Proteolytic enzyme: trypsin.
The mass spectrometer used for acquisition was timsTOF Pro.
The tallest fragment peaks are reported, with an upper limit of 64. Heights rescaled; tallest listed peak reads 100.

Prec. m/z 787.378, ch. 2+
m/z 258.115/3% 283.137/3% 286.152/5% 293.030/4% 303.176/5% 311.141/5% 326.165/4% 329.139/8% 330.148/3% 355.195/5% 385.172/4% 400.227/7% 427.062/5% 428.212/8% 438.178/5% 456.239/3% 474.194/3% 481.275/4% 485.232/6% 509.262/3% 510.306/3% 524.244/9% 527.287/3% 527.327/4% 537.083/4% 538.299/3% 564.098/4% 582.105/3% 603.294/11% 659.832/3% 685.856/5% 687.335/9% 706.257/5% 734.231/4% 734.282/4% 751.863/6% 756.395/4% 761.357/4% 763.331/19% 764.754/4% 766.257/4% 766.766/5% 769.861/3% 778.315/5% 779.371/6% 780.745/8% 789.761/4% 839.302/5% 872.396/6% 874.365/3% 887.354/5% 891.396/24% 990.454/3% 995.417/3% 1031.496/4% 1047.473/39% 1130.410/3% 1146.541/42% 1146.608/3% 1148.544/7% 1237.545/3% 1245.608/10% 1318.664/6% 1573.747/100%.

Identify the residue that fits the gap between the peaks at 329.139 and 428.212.
The spacing comes out at 99.073. That corresponds to valine (V), residue mass 99.068.

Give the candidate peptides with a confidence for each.
AEGAVVGVQC[+57.0215]HYQR [99%]

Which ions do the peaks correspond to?
286.152 y2-NH3; 303.176 y2; 311.141 b4-H2O; 329.139 b4; 428.212 b5; 509.262 b6-H2O; 524.244 y8++; 527.287 b6; 603.294 y4; 687.335 y12++; 751.863 y13++; 763.331 y5; 874.365 y6-NH3; 891.396 y6; 990.454 y7; 1047.473 y8; 1146.541 y9; 1245.608 y10; 1573.747 precursor

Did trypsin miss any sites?
The peptide contains none.